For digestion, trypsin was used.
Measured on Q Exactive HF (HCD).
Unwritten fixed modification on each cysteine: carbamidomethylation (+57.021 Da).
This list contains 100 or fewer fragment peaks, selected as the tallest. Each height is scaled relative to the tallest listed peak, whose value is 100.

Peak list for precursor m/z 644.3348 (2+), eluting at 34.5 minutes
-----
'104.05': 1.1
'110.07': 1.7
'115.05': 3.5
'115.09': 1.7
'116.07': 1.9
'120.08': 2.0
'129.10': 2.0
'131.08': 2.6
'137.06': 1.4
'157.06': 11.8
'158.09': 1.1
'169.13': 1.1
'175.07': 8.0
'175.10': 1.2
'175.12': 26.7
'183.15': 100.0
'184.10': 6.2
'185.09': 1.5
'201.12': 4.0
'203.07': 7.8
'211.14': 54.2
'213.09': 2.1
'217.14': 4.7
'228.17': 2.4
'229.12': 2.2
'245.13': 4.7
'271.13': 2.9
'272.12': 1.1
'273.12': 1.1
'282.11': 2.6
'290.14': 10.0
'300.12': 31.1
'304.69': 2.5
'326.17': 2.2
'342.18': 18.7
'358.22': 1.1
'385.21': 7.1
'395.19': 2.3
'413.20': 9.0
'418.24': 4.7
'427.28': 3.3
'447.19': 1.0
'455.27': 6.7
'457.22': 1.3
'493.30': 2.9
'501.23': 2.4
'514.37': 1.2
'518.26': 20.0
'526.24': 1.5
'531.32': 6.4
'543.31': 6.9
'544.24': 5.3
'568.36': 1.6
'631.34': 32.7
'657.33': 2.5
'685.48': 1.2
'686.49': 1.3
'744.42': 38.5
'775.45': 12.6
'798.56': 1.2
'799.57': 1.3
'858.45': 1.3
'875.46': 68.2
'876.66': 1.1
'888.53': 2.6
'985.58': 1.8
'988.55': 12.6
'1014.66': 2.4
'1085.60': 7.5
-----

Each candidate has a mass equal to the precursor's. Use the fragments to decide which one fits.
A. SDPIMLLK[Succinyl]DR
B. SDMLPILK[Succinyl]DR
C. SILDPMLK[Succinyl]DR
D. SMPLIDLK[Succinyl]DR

The answer is A. The matched b and y ions number 14 for A, 11 for B, 6 for C and 5 for D.

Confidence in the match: 99%
Annotation: 104.05 [immonium M] | 158.09 [y_1-NH3] | 175.07 [a_2] | 175.12 [y_1] | 183.15 [internal PI-CO] | 185.09 [internal DP-CO] | 203.07 [b_2] | 211.14 [internal PI] | 213.09 [internal DP] | 217.14 [internal IM-CO] | 245.13 [internal IM] | 272.12 [a_3] | 273.12 [y_2-NH3] | 282.11 [b_3-H2O] | 290.14 [y_2] | 300.12 [b_3] | 326.17 [internal DPI] | 342.18 [internal PIM] | 358.22 [internal IML] | 385.21 [a_4] | 395.19 [b_4-H2O] | 413.20 [b_4] | 455.27 [internal PIML] | 501.23 [y_3-NH3] | 518.26 [y_3] | 526.24 [b_5-H2O] | 543.31 [y_8(2+)] | 544.24 [b_5] | 568.36 [internal PIMLL] | 631.34 [y_4] | 657.33 [b_6] | 744.42 [y_5] | 875.46 [y_6] | 988.55 [y_7] | 1085.60 [y_8]